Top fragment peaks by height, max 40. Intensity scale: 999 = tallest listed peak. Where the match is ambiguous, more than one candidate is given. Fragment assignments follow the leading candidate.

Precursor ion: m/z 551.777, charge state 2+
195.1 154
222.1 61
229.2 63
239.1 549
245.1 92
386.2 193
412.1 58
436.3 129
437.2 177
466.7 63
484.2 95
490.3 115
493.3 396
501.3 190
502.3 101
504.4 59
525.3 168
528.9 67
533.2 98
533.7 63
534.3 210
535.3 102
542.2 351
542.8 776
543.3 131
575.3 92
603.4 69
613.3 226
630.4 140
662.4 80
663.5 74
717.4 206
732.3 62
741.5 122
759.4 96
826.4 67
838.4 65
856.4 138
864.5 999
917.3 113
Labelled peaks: 490.3 y4, 603.4 y5, 717.4 y6, 864.5 y7, 501.3 y8++, 239.1 b2, 386.2 b3, 613.3 b5, 741.5 b6, 856.4 b7, 493.3 b8++, 229.2 y2-H2O, 222.1 b2-NH3, 838.4 b7-H2O, 542.8 prec-H2O++
Candidate: THFNIKDEV, 99%
Calculated monoisotopic mass: 1101.5455 Da | Explained intensity: 59% | Bonds covered: 8 of 8 | Taxon: Prymnesium parvum | Neutral mass: 1101.539 Da | Residues the ladder does not order: none

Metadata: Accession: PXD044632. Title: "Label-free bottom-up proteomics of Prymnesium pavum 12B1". Sampled organism(s): Prymnesium parvum. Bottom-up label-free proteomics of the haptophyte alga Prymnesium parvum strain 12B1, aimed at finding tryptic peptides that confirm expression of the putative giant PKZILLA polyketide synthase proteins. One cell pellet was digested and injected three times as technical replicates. Sample conditions: strain: 12B1; material: lyophilized cell pellet; extract: tryptic peptides (urea/SDS lysate). Proteins were proteolysed with trypsin. Acquired on Orbitrap Fusion with CID. Low-resolution MS/MS; allow 0.5 m/z on fragment masses.